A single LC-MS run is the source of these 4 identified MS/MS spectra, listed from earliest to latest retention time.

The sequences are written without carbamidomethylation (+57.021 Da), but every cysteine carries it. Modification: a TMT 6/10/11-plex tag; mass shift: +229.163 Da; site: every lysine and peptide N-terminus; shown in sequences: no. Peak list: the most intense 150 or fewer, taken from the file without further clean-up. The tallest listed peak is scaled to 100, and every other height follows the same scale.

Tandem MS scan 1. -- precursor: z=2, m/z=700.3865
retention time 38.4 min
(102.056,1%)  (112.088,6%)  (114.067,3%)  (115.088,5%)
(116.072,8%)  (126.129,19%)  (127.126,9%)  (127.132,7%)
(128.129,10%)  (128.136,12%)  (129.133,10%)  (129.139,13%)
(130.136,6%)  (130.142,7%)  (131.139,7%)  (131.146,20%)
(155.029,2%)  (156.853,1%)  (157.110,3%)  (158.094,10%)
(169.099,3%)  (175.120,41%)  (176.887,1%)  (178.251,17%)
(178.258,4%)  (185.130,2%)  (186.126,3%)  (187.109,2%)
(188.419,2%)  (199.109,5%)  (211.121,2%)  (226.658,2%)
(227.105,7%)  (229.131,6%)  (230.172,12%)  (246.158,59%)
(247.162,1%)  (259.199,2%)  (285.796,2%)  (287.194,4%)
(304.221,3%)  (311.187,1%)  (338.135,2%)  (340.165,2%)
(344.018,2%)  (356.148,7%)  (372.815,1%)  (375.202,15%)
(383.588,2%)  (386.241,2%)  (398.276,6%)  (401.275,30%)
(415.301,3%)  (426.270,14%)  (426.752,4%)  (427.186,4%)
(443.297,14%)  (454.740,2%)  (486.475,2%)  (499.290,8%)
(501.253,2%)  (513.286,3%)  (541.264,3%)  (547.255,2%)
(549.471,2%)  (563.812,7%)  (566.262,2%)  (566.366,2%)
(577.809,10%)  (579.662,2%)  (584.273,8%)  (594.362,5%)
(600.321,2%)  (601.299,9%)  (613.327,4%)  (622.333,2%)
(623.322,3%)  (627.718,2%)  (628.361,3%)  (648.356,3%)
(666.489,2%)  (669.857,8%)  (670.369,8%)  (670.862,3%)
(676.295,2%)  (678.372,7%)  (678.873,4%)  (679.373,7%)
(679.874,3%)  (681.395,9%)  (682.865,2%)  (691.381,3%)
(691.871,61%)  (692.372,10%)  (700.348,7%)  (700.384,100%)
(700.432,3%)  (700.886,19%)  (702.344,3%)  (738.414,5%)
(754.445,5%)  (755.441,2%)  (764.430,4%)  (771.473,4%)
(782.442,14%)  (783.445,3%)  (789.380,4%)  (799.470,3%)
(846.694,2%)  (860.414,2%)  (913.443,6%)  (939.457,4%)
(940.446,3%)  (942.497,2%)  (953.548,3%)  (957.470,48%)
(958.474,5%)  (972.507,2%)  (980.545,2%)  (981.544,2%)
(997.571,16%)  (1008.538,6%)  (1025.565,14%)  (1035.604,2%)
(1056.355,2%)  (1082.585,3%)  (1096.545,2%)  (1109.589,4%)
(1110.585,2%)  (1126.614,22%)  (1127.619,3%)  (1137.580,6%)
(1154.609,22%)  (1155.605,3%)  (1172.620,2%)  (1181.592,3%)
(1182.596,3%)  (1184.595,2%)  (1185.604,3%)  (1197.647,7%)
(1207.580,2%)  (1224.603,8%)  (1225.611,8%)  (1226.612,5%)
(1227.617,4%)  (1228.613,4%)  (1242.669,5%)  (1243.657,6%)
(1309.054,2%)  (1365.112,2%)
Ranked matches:
1. GRPASTPEEAR (prob. 99%)
Labelled peaks: p²⁺ at 700.38 | p-NH3²⁺ at 691.87 | y2 at 246.16 | y9 at 957.47 | y1 at 175.12 | a9 at 1126.61 | b9 at 1154.61 | tag reporter at 131.15 | p²⁺ isotope at 700.89 | tag reporter at 126.13 | a8 at 997.57 | y3 at 375.20 | b8 at 1025.57 | b2 at 443.30 | b2-NH3 at 426.27 | b6-NH3 at 782.44 | tag reporter at 129.14 | intact tag at 230.17 | tag reporter at 128.14 | y1-NH3 at 158.09 | tag reporter at 129.13 | p-NH3²⁺ isotope at 692.37 | tag reporter at 128.13 | b9²⁺ at 577.81 | tag reporter at 127.13 | b5-NH3 at 681.40 | y5 at 601.30 | y5-NH3 at 584.27 | internal PE at 227.11 | tag reporter at 127.13 | tag reporter at 130.14 | internal PEE at 356.15 | tag reporter at 131.14 | y2-NH3 at 229.13 | b8-NH3 at 1008.54 | b9-NH3 at 1137.58 | Imm-R-NH3 at 112.09 | tag reporter at 130.14 | internal TP at 199.11 | y9 isotope at 958.47 | b4-NH3 at 594.36 | b10²⁺ at 613.33 | internal PEEA at 427.19 | a6 at 771.47 | b1 at 287.19 | y7 at 789.38 | y9-H2O at 939.46 | a9 isotope at 1127.62 | b9 isotope at 1155.61 | b8²⁺ at 513.29 | b6-NH3 isotope at 783.45 | p-H2O²⁺ at 691.38 | b6 at 799.47 | internal PA at 169.10 | a2 at 415.30 | y9-NH3 at 940.45 | y1-H2O at 157.11 | y6 at 702.34 | a1 at 259.20 | y8 at 860.41 | y10-NH3 at 1096.55 | internal PEE-H2O at 338.14 | y2 isotope at 247.16 | Imm-E at 102.06

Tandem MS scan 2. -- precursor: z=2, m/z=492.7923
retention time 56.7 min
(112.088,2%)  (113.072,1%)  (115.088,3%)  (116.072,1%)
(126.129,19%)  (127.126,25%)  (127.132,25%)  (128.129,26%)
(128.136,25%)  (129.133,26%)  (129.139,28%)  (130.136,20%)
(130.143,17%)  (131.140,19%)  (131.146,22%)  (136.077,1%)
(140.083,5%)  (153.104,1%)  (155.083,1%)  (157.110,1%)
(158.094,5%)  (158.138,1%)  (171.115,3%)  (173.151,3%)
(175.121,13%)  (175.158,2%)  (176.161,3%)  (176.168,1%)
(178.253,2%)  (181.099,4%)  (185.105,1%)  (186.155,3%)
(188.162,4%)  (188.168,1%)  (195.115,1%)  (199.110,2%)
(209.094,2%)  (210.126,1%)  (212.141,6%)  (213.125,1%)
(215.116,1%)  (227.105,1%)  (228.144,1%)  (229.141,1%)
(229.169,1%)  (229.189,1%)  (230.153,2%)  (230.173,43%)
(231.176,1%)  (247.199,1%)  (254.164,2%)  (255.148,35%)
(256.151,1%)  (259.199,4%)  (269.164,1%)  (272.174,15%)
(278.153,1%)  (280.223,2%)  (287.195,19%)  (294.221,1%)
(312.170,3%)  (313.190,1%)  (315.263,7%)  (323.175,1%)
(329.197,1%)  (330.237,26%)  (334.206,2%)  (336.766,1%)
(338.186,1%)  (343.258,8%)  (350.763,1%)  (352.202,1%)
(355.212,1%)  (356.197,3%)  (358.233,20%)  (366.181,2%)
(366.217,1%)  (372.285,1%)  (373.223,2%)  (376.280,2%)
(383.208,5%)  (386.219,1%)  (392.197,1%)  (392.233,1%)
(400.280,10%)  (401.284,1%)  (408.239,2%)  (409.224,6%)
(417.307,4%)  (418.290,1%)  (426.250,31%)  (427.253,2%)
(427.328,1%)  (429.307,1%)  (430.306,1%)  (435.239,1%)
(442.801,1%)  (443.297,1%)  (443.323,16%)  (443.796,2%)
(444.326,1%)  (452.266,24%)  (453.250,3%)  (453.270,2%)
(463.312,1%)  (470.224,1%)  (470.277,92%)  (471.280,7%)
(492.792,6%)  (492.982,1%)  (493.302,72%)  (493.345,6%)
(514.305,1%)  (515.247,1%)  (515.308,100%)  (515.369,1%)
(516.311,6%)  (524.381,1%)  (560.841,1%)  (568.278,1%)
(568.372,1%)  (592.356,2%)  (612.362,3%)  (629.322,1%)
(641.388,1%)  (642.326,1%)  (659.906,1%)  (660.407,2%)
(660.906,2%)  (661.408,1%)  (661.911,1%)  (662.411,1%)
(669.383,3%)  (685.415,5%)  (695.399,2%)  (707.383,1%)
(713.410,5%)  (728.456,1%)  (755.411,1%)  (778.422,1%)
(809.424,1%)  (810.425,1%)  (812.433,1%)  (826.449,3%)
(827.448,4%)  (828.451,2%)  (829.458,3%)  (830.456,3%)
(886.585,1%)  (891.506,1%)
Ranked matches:
1. LGDPTPR (prob. 99%)
Labelled peaks: b3 at 515.31 | y4 at 470.28 | intact tag at 230.17 | y2-NH3 at 255.15 | tag reporter at 129.14 | tag reporter at 129.13 | tag reporter at 128.13 | tag reporter at 127.13 | tag reporter at 127.13 | tag reporter at 128.14 | y4-H2O at 452.27 | tag reporter at 131.15 | tag reporter at 130.14 | tag reporter at 126.13 | tag reporter at 131.14 | tag reporter at 130.14 | y2 at 272.17 | y1 at 175.12 | b2 at 400.28 | b1 at 343.26 | a1 at 315.26 | y4 isotope at 471.28 | b3 isotope at 516.31 | p²⁺ at 492.79 | y1-NH3 at 158.09 | a5 at 685.42 | b5 at 713.41 | internal PT-H2O at 181.10 | b4 at 612.36 | internal PT-CO at 171.12 | y4-NH3 at 453.25 | y3-NH3 at 356.20 | internal PT at 199.11 | b5-H2O at 695.40 | y3 at 373.22 | Imm-R-NH3 at 112.09 | y2-H2O at 254.16 | y4-H2O isotope at 453.27 | y2-NH3 isotope at 256.15 | a2 at 372.29 | y6 at 642.33 | y1-H2O at 157.11 | y3-H2O at 355.21 | intact tag isotope at 231.18 | y5-NH3 at 568.28 | b2 isotope at 401.28

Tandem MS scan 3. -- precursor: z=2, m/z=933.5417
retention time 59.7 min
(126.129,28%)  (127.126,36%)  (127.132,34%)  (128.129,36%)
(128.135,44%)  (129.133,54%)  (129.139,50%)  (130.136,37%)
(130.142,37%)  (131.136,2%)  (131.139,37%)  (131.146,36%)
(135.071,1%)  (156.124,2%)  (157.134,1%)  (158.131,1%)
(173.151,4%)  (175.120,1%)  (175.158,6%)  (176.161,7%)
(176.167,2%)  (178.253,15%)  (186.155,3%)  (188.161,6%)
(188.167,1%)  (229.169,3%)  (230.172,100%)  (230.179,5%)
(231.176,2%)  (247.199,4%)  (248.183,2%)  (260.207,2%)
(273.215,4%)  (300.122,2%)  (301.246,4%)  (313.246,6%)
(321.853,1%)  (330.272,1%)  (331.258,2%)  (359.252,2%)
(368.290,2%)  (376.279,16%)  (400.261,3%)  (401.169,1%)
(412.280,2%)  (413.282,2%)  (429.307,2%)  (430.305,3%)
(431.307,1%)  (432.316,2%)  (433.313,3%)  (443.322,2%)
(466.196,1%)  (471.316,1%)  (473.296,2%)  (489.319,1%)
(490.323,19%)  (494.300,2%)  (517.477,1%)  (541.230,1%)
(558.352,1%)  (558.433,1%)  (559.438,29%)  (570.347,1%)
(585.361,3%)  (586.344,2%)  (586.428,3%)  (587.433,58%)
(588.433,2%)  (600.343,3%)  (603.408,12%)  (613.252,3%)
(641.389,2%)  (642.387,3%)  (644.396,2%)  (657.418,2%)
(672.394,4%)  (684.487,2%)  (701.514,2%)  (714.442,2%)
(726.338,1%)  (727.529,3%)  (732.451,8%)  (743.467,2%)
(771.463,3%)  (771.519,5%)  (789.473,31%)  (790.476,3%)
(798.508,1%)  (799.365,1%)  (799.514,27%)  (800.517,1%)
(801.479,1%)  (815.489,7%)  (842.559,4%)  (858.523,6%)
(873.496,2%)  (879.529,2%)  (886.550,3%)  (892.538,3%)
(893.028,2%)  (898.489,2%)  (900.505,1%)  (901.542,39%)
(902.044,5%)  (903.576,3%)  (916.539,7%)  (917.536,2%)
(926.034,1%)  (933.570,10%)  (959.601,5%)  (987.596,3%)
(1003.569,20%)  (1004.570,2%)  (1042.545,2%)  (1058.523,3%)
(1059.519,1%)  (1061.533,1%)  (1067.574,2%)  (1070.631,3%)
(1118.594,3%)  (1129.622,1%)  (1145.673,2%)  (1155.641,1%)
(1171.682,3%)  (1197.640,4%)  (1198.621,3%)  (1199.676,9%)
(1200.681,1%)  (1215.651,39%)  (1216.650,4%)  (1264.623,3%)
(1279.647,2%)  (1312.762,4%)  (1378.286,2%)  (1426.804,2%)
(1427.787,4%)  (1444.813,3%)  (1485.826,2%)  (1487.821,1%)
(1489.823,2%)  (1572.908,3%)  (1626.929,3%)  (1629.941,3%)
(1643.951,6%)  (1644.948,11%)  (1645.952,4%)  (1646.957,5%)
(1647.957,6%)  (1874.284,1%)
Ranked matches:
1. KPDSTM[Oxidation]EINK (prob. 99%)
Labelled peaks: intact tag at 230.17 | b1 at 587.43 | tag reporter at 129.13 | tag reporter at 129.14 | tag reporter at 128.14 | p-CH4SO²⁺ at 901.54 | y9-CH4SO at 1215.65 | tag reporter at 130.14 | tag reporter at 130.14 | tag reporter at 131.14 | tag reporter at 128.13 | tag reporter at 131.15 | tag reporter at 127.13 | tag reporter at 127.13 | a1 at 559.44 | tag reporter at 126.13 | b3 at 799.51 | y7-CH4SO at 1003.57 | y2 at 490.32 | y1 at 376.28 | y3 at 603.41 | b7-CH4SO at 1199.68 | y4 at 732.45 | y6-CH4SO at 916.54 | y5-CH4SO at 815.49 | a5 at 959.60 | p-CH4SO²⁺ isotope at 902.04 | a3 at 771.52 | y9-CH4SO isotope at 1216.65 | b8-CH4SO at 1312.76 | b5 at 987.60 | b6-CH4SO at 1070.63 | y8-CH4SO at 1118.59 | b4 at 886.55 | y6-CH4SO isotope at 917.54 | b9-CH4SO at 1426.80 | y7-CH4SO isotope at 1004.57 | internal PDS at 300.12 | y2-NH3 at 473.30 | y4-H2O at 714.44 | y9 at 1279.65 | y1-NH3 at 359.25 | b1 isotope at 588.43 | intact tag isotope at 231.18 | tag reporter at 131.14 | b5²⁺ at 494.30 | b2 at 684.49 | y7 at 1067.57 | b3 isotope at 800.52 | b7-CH4SO isotope at 1200.68 | internal PDST at 401.17

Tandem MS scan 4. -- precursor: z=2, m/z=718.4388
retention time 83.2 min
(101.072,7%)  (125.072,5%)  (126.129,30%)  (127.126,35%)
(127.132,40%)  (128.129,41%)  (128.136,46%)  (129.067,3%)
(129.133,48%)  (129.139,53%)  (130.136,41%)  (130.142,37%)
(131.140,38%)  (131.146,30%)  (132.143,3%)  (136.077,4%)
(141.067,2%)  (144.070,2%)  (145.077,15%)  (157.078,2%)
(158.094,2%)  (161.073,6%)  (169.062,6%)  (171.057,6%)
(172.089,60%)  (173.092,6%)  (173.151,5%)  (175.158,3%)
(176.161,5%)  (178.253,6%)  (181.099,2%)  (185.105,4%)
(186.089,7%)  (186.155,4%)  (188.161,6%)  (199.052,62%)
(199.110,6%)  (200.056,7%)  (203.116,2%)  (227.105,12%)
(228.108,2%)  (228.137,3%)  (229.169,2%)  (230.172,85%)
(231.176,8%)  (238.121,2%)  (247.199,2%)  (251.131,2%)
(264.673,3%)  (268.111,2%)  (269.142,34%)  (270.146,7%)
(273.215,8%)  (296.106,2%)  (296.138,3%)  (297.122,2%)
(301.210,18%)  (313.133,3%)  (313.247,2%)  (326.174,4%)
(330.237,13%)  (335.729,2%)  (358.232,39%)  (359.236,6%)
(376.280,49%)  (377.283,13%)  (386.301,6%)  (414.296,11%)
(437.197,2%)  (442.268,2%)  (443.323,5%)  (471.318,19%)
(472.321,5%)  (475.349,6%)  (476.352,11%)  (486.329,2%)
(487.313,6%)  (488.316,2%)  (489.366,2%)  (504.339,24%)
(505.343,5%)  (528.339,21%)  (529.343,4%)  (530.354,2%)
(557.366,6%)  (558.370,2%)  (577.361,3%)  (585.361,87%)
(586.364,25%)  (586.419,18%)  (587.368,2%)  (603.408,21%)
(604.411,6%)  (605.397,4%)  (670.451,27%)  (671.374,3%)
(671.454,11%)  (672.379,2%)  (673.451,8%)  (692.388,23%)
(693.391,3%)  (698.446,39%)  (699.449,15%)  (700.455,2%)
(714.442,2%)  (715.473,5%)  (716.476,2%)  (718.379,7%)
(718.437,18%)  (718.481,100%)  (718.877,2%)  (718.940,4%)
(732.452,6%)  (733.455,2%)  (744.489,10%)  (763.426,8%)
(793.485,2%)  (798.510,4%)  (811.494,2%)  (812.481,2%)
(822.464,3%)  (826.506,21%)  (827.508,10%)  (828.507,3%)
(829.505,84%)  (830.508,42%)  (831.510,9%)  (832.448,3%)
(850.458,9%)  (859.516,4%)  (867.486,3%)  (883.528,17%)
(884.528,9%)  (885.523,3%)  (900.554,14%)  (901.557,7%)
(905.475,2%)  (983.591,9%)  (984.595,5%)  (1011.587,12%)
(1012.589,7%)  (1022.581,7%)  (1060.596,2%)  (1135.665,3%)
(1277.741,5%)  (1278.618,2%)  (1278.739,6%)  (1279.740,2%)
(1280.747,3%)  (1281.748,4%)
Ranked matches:
1. AIYDASPLK (prob. 99%)
Labelled peaks: intact tag at 230.17 | tag reporter at 129.14 | y1 at 376.28 | tag reporter at 129.13 | tag reporter at 128.14 | tag reporter at 128.13 | tag reporter at 130.14 | tag reporter at 127.13 | tag reporter at 131.14 | tag reporter at 130.14 | tag reporter at 127.13 | tag reporter at 126.13 | tag reporter at 131.15 | b4 at 692.39 | p²⁺ at 718.44 | b1 at 301.21 | y3 at 586.42 | y1 isotope at 377.28 | b2 at 414.30 | y5 at 744.49 | b6 at 850.46 | b5 at 763.43 | a1 at 273.22 | intact tag isotope at 231.18 | y4 at 673.45 | y7 at 1022.58 | a2 at 386.30 | y6 at 859.52 | p²⁺ isotope at 718.94 | Imm-Y at 136.08 | y8 at 1135.67 | b3 at 577.36 | a6 at 822.46 | b4 isotope at 693.39 | b6-H2O at 832.45 | tag reporter isotope at 132.14 | b8 at 1060.60 | y2 at 489.37

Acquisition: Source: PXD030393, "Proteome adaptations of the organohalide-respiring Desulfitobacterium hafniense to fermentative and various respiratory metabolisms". The sample under study is from Desulfitobacterium hafniense DCB-2. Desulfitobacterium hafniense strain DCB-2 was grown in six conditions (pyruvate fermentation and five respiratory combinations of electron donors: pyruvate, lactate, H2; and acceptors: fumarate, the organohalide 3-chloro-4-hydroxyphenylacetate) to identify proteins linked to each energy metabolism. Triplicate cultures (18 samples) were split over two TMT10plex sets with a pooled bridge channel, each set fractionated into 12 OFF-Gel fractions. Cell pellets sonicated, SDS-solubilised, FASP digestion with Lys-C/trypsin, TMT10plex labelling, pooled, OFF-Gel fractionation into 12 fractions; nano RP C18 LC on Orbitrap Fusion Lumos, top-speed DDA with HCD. Sample conditions: strain: DCB-2; material: cells; extract: OFF-Gel peptide fraction; fraction: 07. Digestion was done with trypsin. Instrument = Orbitrap Fusion Lumos; fragmentation = HCD.